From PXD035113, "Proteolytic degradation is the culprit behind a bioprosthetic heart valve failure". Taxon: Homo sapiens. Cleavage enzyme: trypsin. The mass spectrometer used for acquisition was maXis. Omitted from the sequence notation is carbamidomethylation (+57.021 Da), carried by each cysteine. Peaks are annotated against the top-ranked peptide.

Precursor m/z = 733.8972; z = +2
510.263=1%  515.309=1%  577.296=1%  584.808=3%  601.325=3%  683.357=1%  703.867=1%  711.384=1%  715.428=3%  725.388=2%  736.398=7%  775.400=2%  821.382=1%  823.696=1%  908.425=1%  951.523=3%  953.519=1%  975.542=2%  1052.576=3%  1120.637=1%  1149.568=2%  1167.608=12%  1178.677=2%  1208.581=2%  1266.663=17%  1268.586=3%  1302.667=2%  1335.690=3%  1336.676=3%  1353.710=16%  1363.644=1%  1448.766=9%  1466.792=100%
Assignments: y6 736.40, y8 +SK 951.52, y9 +T 1052.58, y10 +D 1167.61, y11 +V 1266.66, y12 +S 1353.71, y10-18 1149.57, y12-18 1335.69, y12-17 1336.68, b12-18 1302.67, prec-17^2 725.39, prec 1466.79
Sequences that fit: {"ISVDTSKNQFSLK": "99%"}
Elemental formula: C64H107N17O22
Monoisotopic mass: 1465.7777 Da
Mass error: +1.5 ppm
Share of listed intensity explained: 80%
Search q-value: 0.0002
Observed mass: 1465.780 Da
Specificity: one end was not made by the enzyme
Residues the ladder does not order: S6-K7, N8-K13